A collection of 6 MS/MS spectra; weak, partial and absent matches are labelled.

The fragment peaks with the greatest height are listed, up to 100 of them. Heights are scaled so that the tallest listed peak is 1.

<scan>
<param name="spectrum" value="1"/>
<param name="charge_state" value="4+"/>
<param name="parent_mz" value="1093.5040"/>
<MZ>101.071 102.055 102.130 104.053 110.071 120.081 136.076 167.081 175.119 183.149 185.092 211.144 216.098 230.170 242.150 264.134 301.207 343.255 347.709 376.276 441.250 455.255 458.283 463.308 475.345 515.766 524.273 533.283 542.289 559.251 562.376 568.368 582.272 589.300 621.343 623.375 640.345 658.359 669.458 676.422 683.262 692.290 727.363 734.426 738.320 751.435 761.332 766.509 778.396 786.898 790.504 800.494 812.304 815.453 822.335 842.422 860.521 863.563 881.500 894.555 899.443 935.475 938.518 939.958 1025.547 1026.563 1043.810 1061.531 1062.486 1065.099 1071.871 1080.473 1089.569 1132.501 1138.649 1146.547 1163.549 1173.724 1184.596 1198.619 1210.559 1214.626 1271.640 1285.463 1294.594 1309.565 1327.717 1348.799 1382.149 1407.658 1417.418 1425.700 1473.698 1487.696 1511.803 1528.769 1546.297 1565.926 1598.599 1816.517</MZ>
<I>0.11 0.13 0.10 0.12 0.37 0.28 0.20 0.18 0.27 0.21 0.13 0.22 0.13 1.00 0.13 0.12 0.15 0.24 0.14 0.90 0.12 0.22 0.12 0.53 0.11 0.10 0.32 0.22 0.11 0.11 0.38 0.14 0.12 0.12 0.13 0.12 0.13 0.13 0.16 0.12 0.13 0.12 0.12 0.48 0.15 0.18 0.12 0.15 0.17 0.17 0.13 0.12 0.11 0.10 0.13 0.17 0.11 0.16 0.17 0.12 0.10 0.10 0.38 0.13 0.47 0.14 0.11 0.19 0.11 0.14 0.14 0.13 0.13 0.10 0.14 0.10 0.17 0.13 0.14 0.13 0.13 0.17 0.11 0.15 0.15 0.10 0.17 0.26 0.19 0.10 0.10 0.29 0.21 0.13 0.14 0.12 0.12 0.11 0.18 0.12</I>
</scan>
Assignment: (+229.16)-LPQS(+79.97)GSQSSMIPSPPEDDEEEDNDEPLLSGFGDVSK(+229.16)
Confidence: 70%
Next best: (+229.16)-LPQSGS(+79.97)QSSMIPSPPEDDEEEDNDEPLLSGFGDVSK(+229.16) (15%); another sequence or form (15%)
Ion assignments for the leading candidate: 101.071: Imm-Q, 102.055: Imm-E, 104.053: Imm-M, 120.081: Imm-F, 230.170: intact tag, 343.255: b1, 376.276: y1, 441.250: y6²⁺, 463.308: y2, 562.376: y3, 568.368: b3, 734.426: y5, 881.500: y6, 938.518: y7, 1025.547: y8, 1407.658: b11-H2O

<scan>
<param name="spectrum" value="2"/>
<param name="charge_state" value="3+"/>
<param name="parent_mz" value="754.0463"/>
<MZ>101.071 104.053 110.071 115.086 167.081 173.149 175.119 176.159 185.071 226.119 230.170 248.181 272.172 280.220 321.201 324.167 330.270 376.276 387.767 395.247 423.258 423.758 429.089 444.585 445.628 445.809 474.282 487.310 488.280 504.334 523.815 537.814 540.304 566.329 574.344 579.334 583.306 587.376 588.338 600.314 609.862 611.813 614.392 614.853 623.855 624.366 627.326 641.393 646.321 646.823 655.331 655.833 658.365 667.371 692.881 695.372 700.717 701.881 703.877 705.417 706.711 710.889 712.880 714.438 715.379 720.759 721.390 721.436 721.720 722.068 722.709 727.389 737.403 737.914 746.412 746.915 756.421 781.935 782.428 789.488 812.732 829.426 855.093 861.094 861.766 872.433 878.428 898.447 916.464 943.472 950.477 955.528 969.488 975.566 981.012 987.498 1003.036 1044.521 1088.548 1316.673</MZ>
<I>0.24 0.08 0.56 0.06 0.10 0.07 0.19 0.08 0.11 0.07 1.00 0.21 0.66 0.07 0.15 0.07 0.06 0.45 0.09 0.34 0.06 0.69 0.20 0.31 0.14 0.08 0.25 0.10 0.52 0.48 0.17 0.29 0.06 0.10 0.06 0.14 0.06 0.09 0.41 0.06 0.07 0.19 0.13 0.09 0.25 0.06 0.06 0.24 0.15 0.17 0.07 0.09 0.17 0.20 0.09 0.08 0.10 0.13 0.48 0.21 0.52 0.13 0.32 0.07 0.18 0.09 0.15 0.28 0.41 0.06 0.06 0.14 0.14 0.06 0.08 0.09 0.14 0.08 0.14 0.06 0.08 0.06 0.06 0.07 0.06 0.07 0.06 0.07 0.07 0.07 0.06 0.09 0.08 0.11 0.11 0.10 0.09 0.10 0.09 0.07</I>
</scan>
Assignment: (+229.16)-K(+229.16)GSDEVTASSAATGTS(+79.97)PR
Confidence: 75%
Next best: (+229.16)-K(+229.16)GSDEVTASSAAT(+79.97)GTSPR (15%); (+229.16)-K(+229.16)GSDEVTASSAATGT(+79.97)SPR (5%)
Ion assignments for the leading candidate: 175.119: y1, 230.170: intact tag, 272.172: y2, 423.758: b4²⁺, 488.280: b5²⁺, 537.814: b6²⁺, 579.334: b7-H2O²⁺, 588.338: b7²⁺, 600.314: y6-H3PO4, 614.853: b8-H2O²⁺, 623.855: b8²⁺, 658.365: b9-H2O²⁺, 667.371: b9²⁺, 701.881: b10-H2O²⁺, 710.889: b10²⁺, 721.390: precursor-H3PO4³⁺, 737.403: b11-H2O²⁺, 746.412: b11²⁺, 746.915: b11²⁺ iso1

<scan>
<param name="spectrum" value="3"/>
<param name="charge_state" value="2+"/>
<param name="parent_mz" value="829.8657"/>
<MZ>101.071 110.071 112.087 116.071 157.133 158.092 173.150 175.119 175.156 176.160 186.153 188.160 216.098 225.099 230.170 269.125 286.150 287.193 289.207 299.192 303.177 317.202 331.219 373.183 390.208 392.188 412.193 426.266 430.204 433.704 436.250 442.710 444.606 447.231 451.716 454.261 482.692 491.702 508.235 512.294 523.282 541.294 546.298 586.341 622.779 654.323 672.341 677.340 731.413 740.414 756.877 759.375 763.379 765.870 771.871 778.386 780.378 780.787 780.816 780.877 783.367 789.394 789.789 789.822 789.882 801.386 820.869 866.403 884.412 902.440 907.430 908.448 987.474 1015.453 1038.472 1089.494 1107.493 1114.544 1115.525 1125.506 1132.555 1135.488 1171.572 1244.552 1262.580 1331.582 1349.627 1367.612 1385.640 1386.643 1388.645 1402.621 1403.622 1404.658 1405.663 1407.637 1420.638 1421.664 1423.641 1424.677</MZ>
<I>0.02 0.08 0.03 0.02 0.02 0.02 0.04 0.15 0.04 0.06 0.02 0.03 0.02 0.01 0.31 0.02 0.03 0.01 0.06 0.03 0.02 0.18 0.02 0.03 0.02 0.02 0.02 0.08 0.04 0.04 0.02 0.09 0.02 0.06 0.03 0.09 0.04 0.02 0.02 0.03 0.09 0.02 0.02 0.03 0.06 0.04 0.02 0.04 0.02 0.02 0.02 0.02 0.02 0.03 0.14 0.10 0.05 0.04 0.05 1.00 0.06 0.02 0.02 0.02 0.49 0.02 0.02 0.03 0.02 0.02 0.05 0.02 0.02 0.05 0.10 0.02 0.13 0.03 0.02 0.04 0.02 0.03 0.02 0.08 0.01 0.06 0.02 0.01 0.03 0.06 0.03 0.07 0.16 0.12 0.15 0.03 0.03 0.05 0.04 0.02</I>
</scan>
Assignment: (+229.16)-SHS(+79.97)METMVGSQR
Confidence: 99%
Next best: none
Elemental formula: C60[13C]4H109N19[15N]O25PS2
Stretches of unproven order: none
Ion assignments: 101.071: Imm-Q, 110.071: Imm-H, 112.087: Imm-R-NH3, 158.092: y1-NH3, 175.119: y1, 216.098: internal SQ, 230.170: intact tag, 286.150: y2-NH3, 289.207: a1, 303.177: y2, 317.202: b1, 373.183: y3-NH3, 390.208: y3, 426.266: a2, 430.204: y4-NH3, 436.250: b2-H2O, 442.710: b6-H3PO4²⁺, 447.231: y4, 454.261: b2, 482.692: b6-H2O²⁺, 491.702: b6²⁺, 508.235: b7-H3PO4²⁺, 523.282: b3-H3PO4, 546.298: y5, 622.779: y11-H3PO4²⁺, 654.323: b4-H3PO4, 677.340: y6, 778.386: y7, 780.877: precursor-H3PO4²⁺, 783.367: b5-H3PO4, 884.412: b6-H3PO4, 907.430: y8, 1015.453: b7-H3PO4, 1038.472: y9, 1107.493: y10-H3PO4, 1244.552: y11-H3PO4, 1386.643: b11-H3PO4

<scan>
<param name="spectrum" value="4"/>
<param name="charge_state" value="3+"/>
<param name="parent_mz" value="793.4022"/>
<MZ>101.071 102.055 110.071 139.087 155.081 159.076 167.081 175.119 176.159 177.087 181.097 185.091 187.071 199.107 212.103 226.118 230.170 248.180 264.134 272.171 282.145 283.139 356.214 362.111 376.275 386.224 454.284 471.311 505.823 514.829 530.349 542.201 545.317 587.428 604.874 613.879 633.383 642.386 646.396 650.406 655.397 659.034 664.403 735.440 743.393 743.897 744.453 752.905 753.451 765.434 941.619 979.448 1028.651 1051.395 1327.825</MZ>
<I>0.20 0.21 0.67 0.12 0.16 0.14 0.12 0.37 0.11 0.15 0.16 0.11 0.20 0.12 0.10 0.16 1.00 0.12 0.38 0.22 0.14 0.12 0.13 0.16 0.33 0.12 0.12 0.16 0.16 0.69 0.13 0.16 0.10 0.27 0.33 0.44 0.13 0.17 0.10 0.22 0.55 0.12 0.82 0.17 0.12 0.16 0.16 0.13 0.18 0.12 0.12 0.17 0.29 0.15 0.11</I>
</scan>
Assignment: (+229.16)-K(+229.16)PASVSPTTPPS(+79.97)PTEGEAS
Confidence: 65%
Next best: (+229.16)-K(+229.16)PASVSPTTPPSPT(+79.97)EGEAS (10%); (+229.16)-K(+229.16)PASVSPTT(+79.97)PPSPTEGEAS (10%); another sequence or form (15%)
Ion assignments for the leading candidate: 102.055: Imm-E, 159.076: y2-H2O, 177.087: y2, 230.170: intact tag, 362.111: internal PPS(+79.97), 471.311: b5²⁺, 505.823: b6-H2O²⁺, 514.829: b6²⁺, 587.428: b1, 604.874: b8-H2O²⁺, 613.879: b8²⁺, 655.397: b9-H2O²⁺, 664.403: b9²⁺, 941.619: b5, 1028.651: b6, 1051.395: y10

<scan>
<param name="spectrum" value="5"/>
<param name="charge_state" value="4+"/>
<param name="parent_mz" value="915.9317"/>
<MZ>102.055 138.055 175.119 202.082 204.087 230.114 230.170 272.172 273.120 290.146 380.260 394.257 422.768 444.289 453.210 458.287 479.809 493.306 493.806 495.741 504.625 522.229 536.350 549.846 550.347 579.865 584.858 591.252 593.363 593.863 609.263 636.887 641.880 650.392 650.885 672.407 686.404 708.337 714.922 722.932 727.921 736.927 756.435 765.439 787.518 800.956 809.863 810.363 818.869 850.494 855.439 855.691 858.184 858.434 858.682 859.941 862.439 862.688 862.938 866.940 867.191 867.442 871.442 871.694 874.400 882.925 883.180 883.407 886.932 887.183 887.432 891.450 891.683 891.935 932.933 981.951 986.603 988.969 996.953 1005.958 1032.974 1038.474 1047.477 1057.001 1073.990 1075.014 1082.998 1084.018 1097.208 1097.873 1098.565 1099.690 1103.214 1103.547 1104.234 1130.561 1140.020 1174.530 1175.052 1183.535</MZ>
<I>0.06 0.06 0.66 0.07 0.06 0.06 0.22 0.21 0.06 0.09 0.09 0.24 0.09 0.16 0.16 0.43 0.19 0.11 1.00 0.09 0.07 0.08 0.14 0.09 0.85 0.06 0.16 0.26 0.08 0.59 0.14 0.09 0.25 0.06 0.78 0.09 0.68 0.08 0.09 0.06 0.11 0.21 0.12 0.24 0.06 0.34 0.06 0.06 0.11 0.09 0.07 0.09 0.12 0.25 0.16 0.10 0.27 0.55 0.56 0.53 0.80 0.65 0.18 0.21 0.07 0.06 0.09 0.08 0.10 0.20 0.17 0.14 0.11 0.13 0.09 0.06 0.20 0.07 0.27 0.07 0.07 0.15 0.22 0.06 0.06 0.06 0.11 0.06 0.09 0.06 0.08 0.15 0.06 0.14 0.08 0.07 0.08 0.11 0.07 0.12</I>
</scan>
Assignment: (+229.16)-K(+229.16)AEGAALSNATGAVESTSQAGDRGS(+79.97)VSS(+79.97)YDR
Confidence: 55%
Next best: (+229.16)-K(+229.16)AEGAALSNATGAVESTS(+79.97)QAGDRGSVSS(+79.97)YDR (15%); (+229.16)-K(+229.16)AEGAALSNATGAVES(+79.97)TSQAGDRGSVSS(+79.97)YDR (10%); (+229.16)-K(+229.16)AEGAALSNATGAVESTSQAGDRGS(+79.97)VS(+79.97)SYDR (5%)
Ion assignments for the leading candidate: 102.055: Imm-E, 175.119: y1, 202.082: internal SN, 230.114: internal ATG, 230.170: intact tag, 273.120: y2-NH3, 290.146: y2, 394.257: b3²⁺, 422.768: b4²⁺, 453.210: y3, 458.287: b5²⁺, 493.806: b6²⁺, 522.229: y4-H3PO4, 550.347: b7²⁺, 584.858: b8-H2O²⁺, 593.863: b8²⁺, 609.263: y5-H3PO4, 641.880: b9-H2O²⁺, 650.885: b9²⁺, 686.404: b10²⁺, 708.337: y6-H3PO4, 727.921: b11-H2O²⁺, 736.927: b11²⁺, 756.435: b12-H2O²⁺, 765.439: b12²⁺, 800.956: b13²⁺, 850.494: b14²⁺, 986.603: b6, 1099.690: b7

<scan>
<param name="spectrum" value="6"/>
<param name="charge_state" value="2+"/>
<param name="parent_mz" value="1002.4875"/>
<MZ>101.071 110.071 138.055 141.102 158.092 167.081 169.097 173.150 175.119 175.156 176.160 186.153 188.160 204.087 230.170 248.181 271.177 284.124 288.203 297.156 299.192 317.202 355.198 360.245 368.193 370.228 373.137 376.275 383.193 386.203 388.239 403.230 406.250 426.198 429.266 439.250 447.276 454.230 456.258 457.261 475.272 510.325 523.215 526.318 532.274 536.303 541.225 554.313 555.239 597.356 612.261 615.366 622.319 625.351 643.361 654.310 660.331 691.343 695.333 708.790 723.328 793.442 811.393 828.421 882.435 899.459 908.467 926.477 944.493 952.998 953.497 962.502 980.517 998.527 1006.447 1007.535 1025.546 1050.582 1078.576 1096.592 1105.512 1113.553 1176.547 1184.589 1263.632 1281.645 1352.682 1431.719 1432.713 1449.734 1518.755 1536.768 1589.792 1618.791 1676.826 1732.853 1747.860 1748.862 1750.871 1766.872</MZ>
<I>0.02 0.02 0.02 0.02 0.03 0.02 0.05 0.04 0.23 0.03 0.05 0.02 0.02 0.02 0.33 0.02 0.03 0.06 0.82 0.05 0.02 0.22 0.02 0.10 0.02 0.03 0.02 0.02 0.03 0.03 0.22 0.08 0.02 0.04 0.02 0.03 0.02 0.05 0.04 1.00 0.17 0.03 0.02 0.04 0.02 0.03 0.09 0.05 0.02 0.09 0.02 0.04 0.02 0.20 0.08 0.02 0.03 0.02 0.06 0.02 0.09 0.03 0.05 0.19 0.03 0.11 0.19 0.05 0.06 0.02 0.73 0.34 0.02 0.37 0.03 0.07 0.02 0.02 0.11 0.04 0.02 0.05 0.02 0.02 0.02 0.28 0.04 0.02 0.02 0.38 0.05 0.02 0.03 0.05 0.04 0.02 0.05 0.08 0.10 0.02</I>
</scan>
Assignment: (+229.16)-SAS(+79.97)PAPADVAPAQEDLR
Confidence: 99%
Next best: none
Elemental formula: C79[13C]4H136N22[15N]O32P
Stretches of unproven order: P11-A12
Ion assignments: 101.071: Imm-Q, 141.102: internal PA-CO, 158.092: y1-NH3, 169.097: internal PA, 175.119: y1, 230.170: intact tag, 271.177: y2-NH3, 284.124: internal PAD, 288.203: y2, 297.156: internal PAQ, 317.202: b1, 360.245: a2, 368.193: internal APAQ, 370.228: b2-H2O, 373.137: internal QED, 383.193: internal PADV, 386.203: y3-NH3, 388.239: b2, 403.230: y3, 426.198: internal PAQE, 454.230: internal PADVA, 457.261: b3-H3PO4, 532.274: y4, 541.225: internal PAQED, 554.313: b4-H3PO4, 555.239: b3, 625.351: b5-H3PO4, 654.310: internal PAQEDL, 660.331: y5, 695.333: a5, 723.328: b5, 793.442: b7-H3PO4, 811.393: y7-NH3, 828.421: y7, 882.435: y8-NH3, 899.459: y8, 908.467: b8-H3PO4, 953.497: precursor-H3PO4²⁺, 980.517: y9-H2O, 998.527: y9, 1006.447: b8, 1007.535: b9-H3PO4, 1078.576: b10-H3PO4, 1105.512: b9, 1113.553: y10, 1176.547: b10, 1184.589: y11, 1263.632: y12-H2O, 1281.645: y12, 1352.682: y13, 1431.719: y14-H2O, 1432.713: y14-NH3, 1449.734: y14, 1518.755: y15-H3PO4, 1589.792: y16-H3PO4, 1618.791: b15-H3PO4

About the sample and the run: The specimen is from Rattus norvegicus. Digestion enzyme: trypsin. Recorded on LTQ Orbitrap Elite.